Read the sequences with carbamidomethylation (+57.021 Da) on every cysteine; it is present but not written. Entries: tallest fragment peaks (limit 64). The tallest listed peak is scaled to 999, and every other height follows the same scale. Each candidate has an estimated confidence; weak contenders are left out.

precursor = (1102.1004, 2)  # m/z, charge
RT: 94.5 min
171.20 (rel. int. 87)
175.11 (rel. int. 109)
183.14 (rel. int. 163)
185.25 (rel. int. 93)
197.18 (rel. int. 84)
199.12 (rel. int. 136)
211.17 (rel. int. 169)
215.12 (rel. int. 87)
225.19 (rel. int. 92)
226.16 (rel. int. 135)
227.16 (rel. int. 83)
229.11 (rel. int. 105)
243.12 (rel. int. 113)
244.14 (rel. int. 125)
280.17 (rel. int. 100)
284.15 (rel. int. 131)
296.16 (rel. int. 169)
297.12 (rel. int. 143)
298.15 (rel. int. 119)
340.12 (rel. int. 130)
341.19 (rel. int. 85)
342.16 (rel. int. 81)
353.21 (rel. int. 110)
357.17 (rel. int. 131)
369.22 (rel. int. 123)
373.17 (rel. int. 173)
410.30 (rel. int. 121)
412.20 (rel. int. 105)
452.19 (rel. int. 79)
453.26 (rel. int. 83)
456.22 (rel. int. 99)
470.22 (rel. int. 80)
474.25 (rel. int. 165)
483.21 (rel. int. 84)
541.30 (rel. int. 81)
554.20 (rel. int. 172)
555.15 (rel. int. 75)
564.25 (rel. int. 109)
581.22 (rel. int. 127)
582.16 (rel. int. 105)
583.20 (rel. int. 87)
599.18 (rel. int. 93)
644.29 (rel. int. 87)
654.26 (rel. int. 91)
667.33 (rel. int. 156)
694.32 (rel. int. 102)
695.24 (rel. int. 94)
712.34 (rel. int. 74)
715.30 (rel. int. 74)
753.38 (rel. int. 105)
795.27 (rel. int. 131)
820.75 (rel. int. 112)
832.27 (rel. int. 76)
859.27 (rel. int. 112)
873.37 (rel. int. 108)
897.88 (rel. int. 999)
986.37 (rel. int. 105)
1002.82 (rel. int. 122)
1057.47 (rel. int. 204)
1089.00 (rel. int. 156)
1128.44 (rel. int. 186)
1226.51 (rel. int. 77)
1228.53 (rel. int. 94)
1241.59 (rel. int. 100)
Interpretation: VVPLPGPCAAIAALSAAGLPSDR (prob. 99%)
Elemental formula: C97H163N27O29S; Calculated mass: 2202.1831 Da; Error: +1.4 ppm; Backbone bonds with an ion: 10 of 22
Assignments:
171.20 (rel. int. 87) (a2)
175.11 (rel. int. 109) (y1)
183.14 (rel. int. 163) (n/a)
185.25 (rel. int. 93) (n/a)
197.18 (rel. int. 84) (n/a)
199.12 (rel. int. 136) (b2)
211.17 (rel. int. 169) (n/a)
215.12 (rel. int. 87) (n/a)
225.19 (rel. int. 92) (n/a)
226.16 (rel. int. 135) (n/a)
227.16 (rel. int. 83) (n/a)
229.11 (rel. int. 105) (n/a)
243.12 (rel. int. 113) (n/a)
244.14 (rel. int. 125) (n/a)
280.17 (rel. int. 100) (n/a)
284.15 (rel. int. 131) (n/a)
296.16 (rel. int. 169) (b3)
297.12 (rel. int. 143) (n/a)
298.15 (rel. int. 119) (n/a)
340.12 (rel. int. 130) (n/a)
341.19 (rel. int. 85) (n/a)
342.16 (rel. int. 81) (n/a)
353.21 (rel. int. 110) (n/a)
357.17 (rel. int. 131) (n/a)
369.22 (rel. int. 123) (n/a)
373.17 (rel. int. 173) (n/a)
410.30 (rel. int. 121) (n/a)
412.20 (rel. int. 105) (n/a)
452.19 (rel. int. 79) (n/a)
453.26 (rel. int. 83) (n/a)
456.22 (rel. int. 99) (y4-H2O)
470.22 (rel. int. 80) (n/a)
474.25 (rel. int. 165) (y4)
483.21 (rel. int. 84) (n/a)
541.30 (rel. int. 81) (n/a)
554.20 (rel. int. 172) (n/a)
555.15 (rel. int. 75) (n/a)
564.25 (rel. int. 109) (n/a)
581.22 (rel. int. 127) (n/a)
582.16 (rel. int. 105) (n/a)
583.20 (rel. int. 87) (n/a)
599.18 (rel. int. 93) (n/a)
644.29 (rel. int. 87) (y6)
654.26 (rel. int. 91) (n/a)
667.33 (rel. int. 156) (n/a)
694.32 (rel. int. 102) (n/a)
695.24 (rel. int. 94) (n/a)
712.34 (rel. int. 74) (n/a)
715.30 (rel. int. 74) (y7)
753.38 (rel. int. 105) (n/a)
795.27 (rel. int. 131) (n/a)
820.75 (rel. int. 112) (n/a)
832.27 (rel. int. 76) (n/a)
859.27 (rel. int. 112) (n/a)
873.37 (rel. int. 108) (y9 or b9-H2O)
897.88 (rel. int. 999) (y19 2+)
986.37 (rel. int. 105) (y10)
1002.82 (rel. int. 122) (n/a)
1057.47 (rel. int. 204) (y11)
1089.00 (rel. int. 156) (n/a)
1128.44 (rel. int. 186) (y12 or b12-H2O)
1226.51 (rel. int. 77) (n/a)
1228.53 (rel. int. 94) (n/a)
1241.59 (rel. int. 100) (y13)

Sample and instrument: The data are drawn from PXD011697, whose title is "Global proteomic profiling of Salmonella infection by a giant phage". Sample organism: Salmonella phage SPN3US. Experimental condition: material: cells; medium: M9CA medium with glucose. The enzyme used for digestion was trypsin. Acquired on Orbitrap Fusion Lumos. Fragment m/z values are accurate only to about 0.5.